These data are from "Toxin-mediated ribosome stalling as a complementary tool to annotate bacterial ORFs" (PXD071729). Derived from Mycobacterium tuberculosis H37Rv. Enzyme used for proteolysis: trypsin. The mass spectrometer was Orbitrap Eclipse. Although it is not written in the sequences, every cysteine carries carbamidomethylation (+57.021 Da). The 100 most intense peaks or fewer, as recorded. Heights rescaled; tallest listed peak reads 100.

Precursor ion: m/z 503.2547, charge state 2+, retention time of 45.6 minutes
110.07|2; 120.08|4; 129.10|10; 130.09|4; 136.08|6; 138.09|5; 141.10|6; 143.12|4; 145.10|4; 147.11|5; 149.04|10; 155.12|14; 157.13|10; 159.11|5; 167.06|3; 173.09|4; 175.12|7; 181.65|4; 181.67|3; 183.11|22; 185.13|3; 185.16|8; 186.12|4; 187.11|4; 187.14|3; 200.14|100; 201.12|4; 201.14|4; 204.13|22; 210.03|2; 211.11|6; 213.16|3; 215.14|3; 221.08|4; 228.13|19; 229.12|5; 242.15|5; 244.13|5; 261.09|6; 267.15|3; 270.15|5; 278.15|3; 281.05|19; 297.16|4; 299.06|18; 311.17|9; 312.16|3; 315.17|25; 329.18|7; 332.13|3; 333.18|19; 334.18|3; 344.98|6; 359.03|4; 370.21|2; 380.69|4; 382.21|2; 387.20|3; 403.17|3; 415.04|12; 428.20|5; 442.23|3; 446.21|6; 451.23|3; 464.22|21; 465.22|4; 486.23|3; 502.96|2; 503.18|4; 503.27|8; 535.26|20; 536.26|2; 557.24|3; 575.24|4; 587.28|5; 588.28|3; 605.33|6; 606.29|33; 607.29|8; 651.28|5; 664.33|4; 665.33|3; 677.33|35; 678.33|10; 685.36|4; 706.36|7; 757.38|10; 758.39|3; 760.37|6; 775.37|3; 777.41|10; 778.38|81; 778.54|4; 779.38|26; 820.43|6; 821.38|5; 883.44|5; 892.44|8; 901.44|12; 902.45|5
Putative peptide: NLTAAAMEGK, probability 0.99
PTMs: none
Calculated mass: 1004.4961 Da
Mass error: -1.2 ppm
Matched intensity: 60%
Bonds covered: 8 of 9
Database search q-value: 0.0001
Taxon: Mycobacterium tuberculosis
Measured neutral mass: 1004.495 Da
Residues whose order the peaks leave open: N1-L2
Labelled peaks:
129.10 → y1-H2O
130.09 → y1-NH3
145.10 → int TA-CO
147.11 → y1
173.09 → int TA
186.12 → y2-H2O
187.11 → y2-NH3
187.14 → int LT-CO
200.14 → a2
201.14 → a2 isotope
204.13 → y2
211.11 → b2-NH3
215.14 → int LT
228.13 → b2
244.13 → int TAA
261.09 → int ME
311.17 → b3-H2O
312.16 → b3-NH3
315.17 → y3-H2O
329.18 → b3
332.13 → int AME
333.18 → y3
334.18 → y3 isotope
380.69 → y8-H2O²⁺
382.21 → b4-H2O
403.17 → int AAME
446.21 → y4-H2O
464.22 → y4
465.22 → y4 isotope
535.26 → y5
536.26 → y5 isotope
606.29 → y6
607.29 → y6 isotope
677.33 → y7
678.33 → y7 isotope
760.37 → y8-H2O
778.38 → y8
779.38 → y8 isotope